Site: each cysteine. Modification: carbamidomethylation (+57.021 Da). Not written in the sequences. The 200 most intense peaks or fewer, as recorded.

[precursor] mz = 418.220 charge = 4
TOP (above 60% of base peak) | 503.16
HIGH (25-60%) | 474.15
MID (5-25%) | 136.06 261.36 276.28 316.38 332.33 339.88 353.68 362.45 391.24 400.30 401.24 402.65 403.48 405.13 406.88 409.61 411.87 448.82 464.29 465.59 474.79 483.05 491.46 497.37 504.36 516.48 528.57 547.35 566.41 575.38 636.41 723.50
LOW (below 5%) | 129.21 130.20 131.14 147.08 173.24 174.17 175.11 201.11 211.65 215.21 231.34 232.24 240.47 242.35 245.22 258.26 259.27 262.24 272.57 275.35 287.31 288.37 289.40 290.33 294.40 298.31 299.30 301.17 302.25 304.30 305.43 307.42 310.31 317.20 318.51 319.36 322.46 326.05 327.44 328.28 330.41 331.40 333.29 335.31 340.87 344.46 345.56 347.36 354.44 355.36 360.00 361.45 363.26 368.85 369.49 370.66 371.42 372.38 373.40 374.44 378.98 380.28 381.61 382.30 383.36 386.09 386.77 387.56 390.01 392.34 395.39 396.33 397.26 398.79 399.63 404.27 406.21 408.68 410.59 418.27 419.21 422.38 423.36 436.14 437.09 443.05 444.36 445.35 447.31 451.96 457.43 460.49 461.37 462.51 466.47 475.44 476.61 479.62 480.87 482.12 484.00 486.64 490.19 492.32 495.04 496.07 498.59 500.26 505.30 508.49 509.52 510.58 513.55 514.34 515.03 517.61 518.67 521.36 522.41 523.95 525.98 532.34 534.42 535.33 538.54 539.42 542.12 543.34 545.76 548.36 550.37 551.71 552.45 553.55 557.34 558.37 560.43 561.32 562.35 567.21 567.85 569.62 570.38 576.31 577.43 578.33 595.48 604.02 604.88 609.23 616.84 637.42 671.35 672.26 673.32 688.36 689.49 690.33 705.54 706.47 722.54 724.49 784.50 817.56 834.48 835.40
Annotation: 147.08 [y1 +K], 521.36 [y4 +VFK], 261.36 [y4++], 636.41 [y5 +D], 723.50 [y6 +S], 362.45 [y6++], 483.05 [y8++ +QL], 448.82 [y11+++ +HLE], 503.16 [y12+++ +Y], 464.29 [b3 +YYH], 834.48 [b6 +LEQ], 575.38 [b9++ +LSD], 566.41 [b9-H2O++], 637.42 [y5 iso1], 724.49 [y6 iso1], 835.40 [b6 iso1]
Peptide matches:
#1 YYHLEQLSDVFKK [near certain, 99%]
Theoretical neutral mass: 1668.8512 Da | Bond coverage: 9 of 12 | Stretches of unproven order: L4-E5, V10-K12

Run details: Origin (species): Magallana gigas. Conditions of this sample: material: gill mitochondria; extract: phosphoprotein-enriched mitochondrial proteins. Enzyme used for proteolysis: trypsin. The fragment scans are low resolution (about ±0.5 m/z).